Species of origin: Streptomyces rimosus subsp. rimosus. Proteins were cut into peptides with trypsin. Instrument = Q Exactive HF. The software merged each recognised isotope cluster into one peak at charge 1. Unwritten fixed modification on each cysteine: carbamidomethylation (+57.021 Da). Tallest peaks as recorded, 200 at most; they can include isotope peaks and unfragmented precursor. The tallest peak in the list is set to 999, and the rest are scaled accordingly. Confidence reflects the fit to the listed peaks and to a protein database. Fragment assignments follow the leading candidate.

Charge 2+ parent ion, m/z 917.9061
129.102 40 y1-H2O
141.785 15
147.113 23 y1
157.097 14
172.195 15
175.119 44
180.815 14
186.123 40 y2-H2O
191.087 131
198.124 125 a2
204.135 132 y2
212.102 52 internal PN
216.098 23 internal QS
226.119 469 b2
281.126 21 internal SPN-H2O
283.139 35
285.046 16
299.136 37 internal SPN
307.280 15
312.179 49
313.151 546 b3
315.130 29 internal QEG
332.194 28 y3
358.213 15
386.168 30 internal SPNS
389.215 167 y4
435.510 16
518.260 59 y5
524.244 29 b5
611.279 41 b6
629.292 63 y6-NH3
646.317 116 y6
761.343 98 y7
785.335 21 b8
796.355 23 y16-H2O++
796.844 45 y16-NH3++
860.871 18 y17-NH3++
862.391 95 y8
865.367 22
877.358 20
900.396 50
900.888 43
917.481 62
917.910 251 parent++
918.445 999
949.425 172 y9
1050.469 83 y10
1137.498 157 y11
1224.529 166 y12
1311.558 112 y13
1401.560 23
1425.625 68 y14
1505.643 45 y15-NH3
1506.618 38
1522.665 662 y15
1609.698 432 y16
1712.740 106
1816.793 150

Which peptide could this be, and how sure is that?
PQSPNSSSTSTDQEGQGK, 0.99

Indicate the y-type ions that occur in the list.
y1, y2, y3, y4, y5, y6, y7, y8, y9, y10, y11, y12, y13, y14, y15 and y16.